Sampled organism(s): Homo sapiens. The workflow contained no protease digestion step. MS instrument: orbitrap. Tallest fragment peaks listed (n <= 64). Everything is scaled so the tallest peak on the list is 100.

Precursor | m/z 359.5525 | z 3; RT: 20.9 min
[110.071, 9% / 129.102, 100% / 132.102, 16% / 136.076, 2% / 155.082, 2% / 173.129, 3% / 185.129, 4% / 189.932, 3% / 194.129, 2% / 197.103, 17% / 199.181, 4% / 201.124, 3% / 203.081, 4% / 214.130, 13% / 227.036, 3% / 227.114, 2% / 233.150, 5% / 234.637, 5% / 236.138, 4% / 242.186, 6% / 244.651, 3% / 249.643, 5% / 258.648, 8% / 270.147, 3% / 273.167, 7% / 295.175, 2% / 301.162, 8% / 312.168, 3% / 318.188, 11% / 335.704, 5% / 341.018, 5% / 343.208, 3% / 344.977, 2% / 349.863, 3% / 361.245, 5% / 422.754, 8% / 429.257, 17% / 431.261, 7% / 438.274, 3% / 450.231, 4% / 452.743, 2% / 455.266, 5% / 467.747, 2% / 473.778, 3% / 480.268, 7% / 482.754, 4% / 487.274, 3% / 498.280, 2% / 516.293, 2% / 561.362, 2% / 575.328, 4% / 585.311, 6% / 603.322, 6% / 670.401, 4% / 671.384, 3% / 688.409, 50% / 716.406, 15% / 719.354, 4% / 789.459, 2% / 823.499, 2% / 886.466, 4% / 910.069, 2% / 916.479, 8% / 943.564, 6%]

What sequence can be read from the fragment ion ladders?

Precursor: m/z 359.5525; charge: 3+; neutral mass: 1075.636 Da.

y-ion series, C-terminus onward, starting at 19.018 (water plus a proton):
y1 132.102: +113.084 = L/I
y2 233.150: +101.048 = T
y3 361.245: +128.095 = K
y5 561.362: +200.117 = a gap that could be L/I + S, or T + V
From the final y ion to the whole peptide (MH+): 515.28 = an unread stretch

Reading from the N-terminal end, the b series starts at a proton (1.007):
b2 214.130: +213.123 = a gap that could be G + R, or N + V
b3 301.162: +87.032 = S
b4 429.257: +128.095 = K
b5 516.293: +87.036 = S
b6 603.322: +87.029 = S
b7 716.406: +113.084 = L/I
Gap between the last b ion and the whole peptide (MH+, less water): 342.23 = an unread stretch

Together the steps give <213.123>SKSSLKTL, with each open stretch written as its mass. Read L as L or I.

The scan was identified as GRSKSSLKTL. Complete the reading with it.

The gap of 213.123 is GR, calculated 213.123.
Total: 1075.635 Da calculated, 1075.636 Da from the precursor.

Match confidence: 99%
Fragment matches: 132.102: y1 | 233.150: y2 | 361.245: y3 | 561.362: y5 | 214.130: b2 | 301.162: b3 | 429.257: b4 | 516.293: b5 | 258.648: b5++ | 603.322: b6 | 716.406: b7 | 422.754: b8++ | 197.103: b2-NH3 | 498.280: b5-H2O | 249.643: b5-H2O++ | 585.311: b6-H2O | 273.167: a3 | 575.328: a6 | 688.409: a7